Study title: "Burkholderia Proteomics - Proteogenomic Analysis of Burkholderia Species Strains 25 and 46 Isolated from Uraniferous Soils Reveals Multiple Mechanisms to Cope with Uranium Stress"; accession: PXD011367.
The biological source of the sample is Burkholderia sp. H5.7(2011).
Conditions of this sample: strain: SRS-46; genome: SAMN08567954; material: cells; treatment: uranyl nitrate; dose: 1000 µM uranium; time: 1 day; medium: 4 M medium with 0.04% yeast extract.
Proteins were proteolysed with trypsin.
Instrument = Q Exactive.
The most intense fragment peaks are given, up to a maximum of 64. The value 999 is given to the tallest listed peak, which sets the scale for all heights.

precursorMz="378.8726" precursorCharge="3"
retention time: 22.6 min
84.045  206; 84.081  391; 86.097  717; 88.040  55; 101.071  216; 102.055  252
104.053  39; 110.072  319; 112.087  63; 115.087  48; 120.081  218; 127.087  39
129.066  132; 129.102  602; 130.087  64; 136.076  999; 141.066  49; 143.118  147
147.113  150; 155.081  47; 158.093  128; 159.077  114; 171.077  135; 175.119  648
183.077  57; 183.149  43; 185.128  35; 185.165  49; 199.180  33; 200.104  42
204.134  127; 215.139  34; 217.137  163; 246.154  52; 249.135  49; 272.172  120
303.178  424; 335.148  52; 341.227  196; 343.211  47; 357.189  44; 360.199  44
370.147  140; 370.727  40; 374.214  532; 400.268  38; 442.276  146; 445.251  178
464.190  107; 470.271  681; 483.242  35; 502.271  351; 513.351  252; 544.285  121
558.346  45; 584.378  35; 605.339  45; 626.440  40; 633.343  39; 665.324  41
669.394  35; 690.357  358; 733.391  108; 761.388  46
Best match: RAIEYGAAGAR (prob. 99%)
Chemical formula: C48H79N17O15
Monoisotopic mass: 1133.5942 Da
Mass error: +1.6 ppm
Cleavages seen: 8 of 10
Measured neutral mass: 1133.596 Da
Labelled peaks:
84.045  206 imm E-H2O; 84.081  391 unassigned; 86.097  717 imm L/I; 88.040  55 unassigned; 101.071  216 GA-CO internal; 102.055  252 imm E
104.053  39 unassigned; 110.072  319 unassigned; 112.087  63 imm R-NH3; 115.087  48 unassigned; 120.081  218 unassigned; 127.087  39 unassigned
129.066  132 GA internal; 129.102  602 unassigned; 130.087  64 unassigned; 136.076  999 imm Y; 141.066  49 unassigned; 143.118  147 unassigned
147.113  150 unassigned; 155.081  47 unassigned; 158.093  128 y1-NH3; 159.077  114 unassigned; 171.077  135 unassigned; 175.119  648 y1
183.077  57 unassigned; 183.149  43 unassigned; 185.128  35 AI internal; 185.165  49 unassigned; 199.180  33 unassigned; 200.104  42 GAA internal
204.134  127 unassigned; 215.139  34 unassigned; 217.137  163 unassigned; 246.154  52 y2; 249.135  49 unassigned; 272.172  120 unassigned
303.178  424 y3; 335.148  52 unassigned; 341.227  196 b3; 343.211  47 unassigned; 357.189  44 y4-NH3; 360.199  44 unassigned
370.147  140 unassigned; 370.727  40 unassigned; 374.214  532 y4; 400.268  38 unassigned; 442.276  146 a4; 445.251  178 y5
464.190  107 unassigned; 470.271  681 b4; 483.242  35 unassigned; 502.271  351 y6; 513.351  252 unassigned; 544.285  121 unassigned
558.346  45 unassigned; 584.378  35 unassigned; 605.339  45 a5; 626.440  40 unassigned; 633.343  39 b5; 665.324  41 y7
669.394  35 unassigned; 690.357  358 b6; 733.391  108 unassigned; 761.388  46 b7